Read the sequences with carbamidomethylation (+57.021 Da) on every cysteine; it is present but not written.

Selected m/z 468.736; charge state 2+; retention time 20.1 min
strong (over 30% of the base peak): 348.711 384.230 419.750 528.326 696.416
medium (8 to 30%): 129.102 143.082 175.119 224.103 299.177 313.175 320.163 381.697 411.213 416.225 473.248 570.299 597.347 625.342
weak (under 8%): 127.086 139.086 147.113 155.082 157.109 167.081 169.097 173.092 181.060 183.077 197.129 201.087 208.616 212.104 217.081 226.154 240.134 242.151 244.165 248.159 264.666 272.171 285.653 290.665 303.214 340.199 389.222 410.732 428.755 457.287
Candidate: AAVS(ph)PQKR (prob. 99%)
Modifications: phosphorylation on S4; Elemental formula: C36H66N13O14P; Calculated monoisotopic mass: 935.4590 Da; Explained intensity: 61%; Backbone bonds with an ion: 5 of 7; From protein: Breast cancer metastasis-suppressor 1 (BRMS1, Q9HCU9); Location: 234-241; Species: Homo sapiens; Measured neutral mass: 935.457 Da; Residues the ladder does not order: P5-Q6
Fragment ions:
419.750 → precursor-H3PO4++
348.711 → y6-H3PO4++
384.230 → y7-H3PO4++
528.326 → y4
696.416 → y6-H3PO4
299.177 → y5-H3PO4++
597.347 → y5-H3PO4
175.119 → y1
143.082 → b2
303.214 → y2
264.666 → y4++
242.151 → b3
157.109 → y1-H2O

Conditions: The biological source of the sample is Homo sapiens. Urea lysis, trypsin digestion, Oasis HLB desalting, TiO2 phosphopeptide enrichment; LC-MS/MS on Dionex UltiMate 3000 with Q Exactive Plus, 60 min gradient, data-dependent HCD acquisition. The sample: material: cancer cell line. For digestion, trypsin was used. Run on Q Exactive Plus.